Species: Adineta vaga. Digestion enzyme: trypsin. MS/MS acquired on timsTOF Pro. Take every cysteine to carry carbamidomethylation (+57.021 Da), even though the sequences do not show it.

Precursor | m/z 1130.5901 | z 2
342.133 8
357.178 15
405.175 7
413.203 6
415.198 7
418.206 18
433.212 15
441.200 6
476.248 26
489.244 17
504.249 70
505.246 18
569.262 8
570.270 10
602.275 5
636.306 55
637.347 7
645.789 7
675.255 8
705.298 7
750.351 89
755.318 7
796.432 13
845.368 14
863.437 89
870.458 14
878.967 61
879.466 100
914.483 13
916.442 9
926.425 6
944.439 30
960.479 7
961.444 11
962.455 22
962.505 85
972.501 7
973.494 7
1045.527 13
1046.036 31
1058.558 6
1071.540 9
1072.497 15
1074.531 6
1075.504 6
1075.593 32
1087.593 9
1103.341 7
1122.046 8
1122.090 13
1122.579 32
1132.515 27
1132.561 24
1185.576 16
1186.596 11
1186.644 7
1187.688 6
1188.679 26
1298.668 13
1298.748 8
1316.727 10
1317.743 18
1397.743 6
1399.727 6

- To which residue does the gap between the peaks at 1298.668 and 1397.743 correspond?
  Measured gap 99.075 versus residue mass 99.068: a match to valine (V).

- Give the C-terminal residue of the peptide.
  R = arginine.

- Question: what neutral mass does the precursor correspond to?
  The m/z less the proton mass (1.00728), all multiplied by 2, is 2259.166 Da.

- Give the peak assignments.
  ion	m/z
y3+	418.206
y4+	489.244
y5+	636.306
y6+	750.351
y7+	863.437
y8+	962.505
y9+	1075.593
y10+	1188.679
y11+	1316.727
y16++	914.483
y18++	1045.527
b4+	433.212
b9+	944.439
b10+	1072.497
b11+	1185.576
b12+	1298.668
b13+	1397.743
y9-NH3+	1058.558
b4-H2O+	415.198
b9-H2O+	926.425
a9+	916.442
precursor-NH3++	1122.090
int(PED)	342.133
int(DVPE)	441.200
y18++ isotope	1046.036

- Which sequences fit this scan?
  AVFDVPEDAQIIVLNFANER, 99%